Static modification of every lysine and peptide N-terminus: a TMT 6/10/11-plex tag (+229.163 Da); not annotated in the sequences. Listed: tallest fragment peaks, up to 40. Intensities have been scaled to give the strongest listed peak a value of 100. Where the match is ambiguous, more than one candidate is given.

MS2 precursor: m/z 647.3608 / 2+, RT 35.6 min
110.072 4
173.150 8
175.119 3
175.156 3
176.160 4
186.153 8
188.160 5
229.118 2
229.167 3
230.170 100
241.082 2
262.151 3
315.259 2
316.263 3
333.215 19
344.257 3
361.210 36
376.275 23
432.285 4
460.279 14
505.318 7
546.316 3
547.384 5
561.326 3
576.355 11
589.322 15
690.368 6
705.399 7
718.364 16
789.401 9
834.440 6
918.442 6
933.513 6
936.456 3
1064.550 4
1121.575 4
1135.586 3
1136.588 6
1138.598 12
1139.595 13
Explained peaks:
229.12 → int(VE)
230.17 → whole tag
333.22 → a1
361.21 → b1
376.28 → y1
432.29 → a2
460.28 → b2
505.32 → y2
561.33 → a3
576.36 → y3
589.32 → b3
690.37 → a4
705.40 → y4
718.36 → b4
789.40 → b5
834.44 → y5
918.44 → b6
933.51 → y6
Top candidate: MVEEAEK
Confidence: confident
Molecular formula: C50[13C]8H98N10[15N]2O18S
Calculated monoisotopic mass: 1292.7052 Da
Precursor mass error: +1.4 ppm
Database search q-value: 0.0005
Measured neutral mass: 1292.707 Da
Order taken from the database: none

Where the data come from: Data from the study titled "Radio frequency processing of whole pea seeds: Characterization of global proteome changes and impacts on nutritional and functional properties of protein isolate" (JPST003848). The specimen is from Lathyrus oleraceus subsp. oleraceus. Cleavage enzyme: trypsin. The mass spectrometer used was Q Exactive, with HCD as the fragmentation method.